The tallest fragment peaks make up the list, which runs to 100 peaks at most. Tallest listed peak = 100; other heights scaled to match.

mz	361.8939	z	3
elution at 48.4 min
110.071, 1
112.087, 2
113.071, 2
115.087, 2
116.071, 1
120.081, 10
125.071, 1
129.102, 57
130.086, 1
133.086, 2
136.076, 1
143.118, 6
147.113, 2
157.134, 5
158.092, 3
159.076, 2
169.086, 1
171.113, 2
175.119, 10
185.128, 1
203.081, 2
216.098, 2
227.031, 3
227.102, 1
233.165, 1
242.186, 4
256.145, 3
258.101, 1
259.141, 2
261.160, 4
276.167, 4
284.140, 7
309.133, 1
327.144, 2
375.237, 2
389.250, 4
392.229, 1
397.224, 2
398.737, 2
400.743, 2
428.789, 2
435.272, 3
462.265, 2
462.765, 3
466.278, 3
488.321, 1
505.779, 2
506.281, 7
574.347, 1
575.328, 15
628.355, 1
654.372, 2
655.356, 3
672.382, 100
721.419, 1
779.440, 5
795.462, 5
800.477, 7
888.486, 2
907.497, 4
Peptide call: VALKPWITR
Assignment confidence: very high, 99%
Close rivals: none
Molecular formula: C52H86N14O11 | Theoretical neutral mass: 1082.6600 Da | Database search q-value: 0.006 | Source protein: Fms-related tyrosine kinase 3 ligand (FLT3LG, P49771) | Organism: Homo sapiens | Order not fixed by the main ion series: V1-A2
Ions assigned:
m/z 112.087: R-NH3 immonium
m/z 143.118: a2
m/z 157.134: AL-CO internal
m/z 158.092: y1-NH3
m/z 171.113: b2
m/z 175.119: y1
m/z 185.128: AL internal
m/z 242.186: LK internal
m/z 256.145: PW-CO internal
m/z 259.141: y2-NH3
m/z 276.167: y2
m/z 284.140: PW internal
m/z 389.250: y3
m/z 392.229: y6-NH3 2+
m/z 397.224: PWI internal
m/z 400.743: y6 2+
m/z 575.328: y4
m/z 654.372: y5-H2O
m/z 655.356: y5-NH3
m/z 672.382: y5
m/z 800.477: y6

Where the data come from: Species of origin: Homo sapiens. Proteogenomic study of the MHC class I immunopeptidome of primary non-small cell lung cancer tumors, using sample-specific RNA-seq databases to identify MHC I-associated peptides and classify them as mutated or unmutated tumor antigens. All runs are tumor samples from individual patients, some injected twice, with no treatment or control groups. Sample conditions: material: lung tumor tissue; clinical group: non-small cell lung carcinoma; extract: MHC class I immunoprecipitation (W6/32), eluted peptides. Protease treatment was omitted before the peptides were measured. The measurements were made on orbitrap.